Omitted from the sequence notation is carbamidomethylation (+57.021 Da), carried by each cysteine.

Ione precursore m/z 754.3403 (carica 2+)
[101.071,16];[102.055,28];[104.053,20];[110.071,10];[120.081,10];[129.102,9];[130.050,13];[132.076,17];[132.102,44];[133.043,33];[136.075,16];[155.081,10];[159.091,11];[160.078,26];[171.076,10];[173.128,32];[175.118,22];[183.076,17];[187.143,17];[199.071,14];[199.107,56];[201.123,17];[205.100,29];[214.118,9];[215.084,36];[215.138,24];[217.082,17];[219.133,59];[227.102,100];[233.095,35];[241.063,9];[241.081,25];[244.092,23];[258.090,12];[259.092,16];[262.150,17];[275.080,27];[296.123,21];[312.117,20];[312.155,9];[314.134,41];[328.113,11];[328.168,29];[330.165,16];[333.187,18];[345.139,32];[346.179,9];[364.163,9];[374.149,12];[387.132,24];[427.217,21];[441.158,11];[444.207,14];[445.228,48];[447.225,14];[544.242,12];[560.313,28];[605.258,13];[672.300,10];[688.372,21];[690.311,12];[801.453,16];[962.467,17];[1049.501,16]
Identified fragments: imm Q (101.071), imm E (102.055), imm M (104.053), y1+ (132.102), imm C(cam) (133.043), y2-H2O+ (201.123), a2+ (205.100), b2-H2O+ (215.084), y2+ (219.133), b2+ (233.095), internal PES-H2O (296.123), internal PES (314.134), b3-H2O+ (328.168), y3-H2O+ (330.165), internal TDQ (345.139), b3+ (346.179), internal VNC (374.149), internal CPE (387.132), y4-H2O+ (427.217), internal TDQV (444.207), y4+ (445.228), b4+ (447.225), b5-H2O+ (544.242), y5+ (605.258), b6-H2O+ (672.300), b6+ (690.311)
Proposed peptide: MTITDQVNCPESL
Estimated probability: 99%
Could also be: -
Modified residues: only the fixed ones; Formula: C61H102N16O24S2; Monoisotopic mass: 1506.6694 Da; Bond coverage: 8 of 12; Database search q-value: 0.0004; Protein: Apolipoprotein D (APOD, A0A9L0SZP4); Location: 275-287; Organism: Equus caballus; Measured neutral mass: 1506.666 Da

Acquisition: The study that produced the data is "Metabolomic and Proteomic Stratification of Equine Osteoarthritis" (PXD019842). The analysed material came from Equus caballus. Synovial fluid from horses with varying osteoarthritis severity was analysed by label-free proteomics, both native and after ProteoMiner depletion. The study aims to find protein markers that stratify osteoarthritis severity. Sample details: material: synovial fluid; extract: ProteoMiner depleted. Proteins were cut into peptides with trypsin. The data come from Q Exactive.